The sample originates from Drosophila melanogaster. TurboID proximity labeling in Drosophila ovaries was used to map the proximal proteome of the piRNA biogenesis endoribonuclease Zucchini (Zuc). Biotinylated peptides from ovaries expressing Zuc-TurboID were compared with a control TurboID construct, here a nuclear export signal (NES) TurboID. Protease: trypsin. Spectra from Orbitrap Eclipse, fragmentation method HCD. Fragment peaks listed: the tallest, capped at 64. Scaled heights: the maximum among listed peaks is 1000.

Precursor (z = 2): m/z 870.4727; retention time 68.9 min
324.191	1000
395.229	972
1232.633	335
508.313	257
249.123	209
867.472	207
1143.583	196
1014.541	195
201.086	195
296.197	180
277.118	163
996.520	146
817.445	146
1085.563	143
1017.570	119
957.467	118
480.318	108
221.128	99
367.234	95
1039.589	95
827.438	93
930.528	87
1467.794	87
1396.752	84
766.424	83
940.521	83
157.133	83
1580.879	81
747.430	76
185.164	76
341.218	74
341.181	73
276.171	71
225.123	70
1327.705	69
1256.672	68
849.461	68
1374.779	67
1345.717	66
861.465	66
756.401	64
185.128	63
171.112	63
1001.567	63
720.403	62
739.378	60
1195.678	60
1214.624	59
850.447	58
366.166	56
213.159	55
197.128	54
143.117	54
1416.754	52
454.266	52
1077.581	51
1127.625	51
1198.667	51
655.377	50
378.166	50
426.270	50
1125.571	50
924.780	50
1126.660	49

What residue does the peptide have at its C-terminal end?
Alanine [A].

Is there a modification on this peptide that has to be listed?
Yes, list cyclisation to pyroglutamate on the N-terminus.

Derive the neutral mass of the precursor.
1738.931 Da. Working: subtract the proton mass 1.00728 from the m/z, then multiply by 2.

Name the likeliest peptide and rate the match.
(pyro)-QLVAIFKKTNFTFEA - 99%

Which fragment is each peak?
143.117 int(VA-28), 157.133 int(AI-28), 171.112 int(VA), 185.128 int(AI), 185.164 int(LV-28), 197.128 a2, 201.086 y2-18, 213.159 int(LV), 221.128 int(FT-28), 225.123 b2, 249.123 int(FT), 276.171 int(FK), 277.118 int(FE), 296.197 a3, 324.191 b3, 366.166 y3, 367.234 a4, 378.166 int(TFE), 395.229 b4, 480.318 a5, 508.313 b5, 655.377 b6, 861.465 precursor-18^2, 957.467 y8, 1085.563 y9, 1126.660 b10, 1214.624 y10-18, 1232.633 y10, 1327.705 y11-18, 1345.717 y11, 1374.779 b12, 1416.754 y12